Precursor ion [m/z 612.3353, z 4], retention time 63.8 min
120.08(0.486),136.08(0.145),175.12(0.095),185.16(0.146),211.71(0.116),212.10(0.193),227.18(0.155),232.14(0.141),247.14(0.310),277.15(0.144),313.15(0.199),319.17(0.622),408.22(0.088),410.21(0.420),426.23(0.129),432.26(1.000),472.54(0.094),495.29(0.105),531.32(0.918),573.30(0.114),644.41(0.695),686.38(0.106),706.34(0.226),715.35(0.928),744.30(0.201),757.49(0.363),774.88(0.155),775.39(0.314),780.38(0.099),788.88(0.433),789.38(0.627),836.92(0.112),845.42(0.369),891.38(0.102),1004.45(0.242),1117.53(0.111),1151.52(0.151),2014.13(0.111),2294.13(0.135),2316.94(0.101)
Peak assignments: 432.26 (y(4)); 715.35 (b(13)++); 531.32 (y(5)); 644.41 (y(6)); 789.38 (b(14)++ iso1); 319.17 (y(3)); 120.08 (imm. F); 788.88 (b(14)++); 845.42 (b(15)++); 757.49 (y(7)); 706.34 (b(13)-H2O++); 313.15 (b(3)); 212.10 (b(2)); 227.18 (internal LL); 232.14 (y(2)); 426.23 (b(4)); 573.30 (b(5)); 686.38 (b(6)); 780.38 (b(14)-NH3++); 175.12 (y(1)); 408.22 (b(4)-H2O)
First choice: PNTLFLPHHADADFLLLVLSGR
Probability: 99%
Alternative assignments: n/a
Elemental formula: C114H176N30O30 | Monoisotopic mass: 2445.3169 Da | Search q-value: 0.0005 | Taxon: Glycine max | Observed mass: 2445.312 Da

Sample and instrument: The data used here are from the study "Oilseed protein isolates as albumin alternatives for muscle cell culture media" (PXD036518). Digestion: trypsin. MS2 spectra: HCD, acquired on Orbitrap Exploris 480.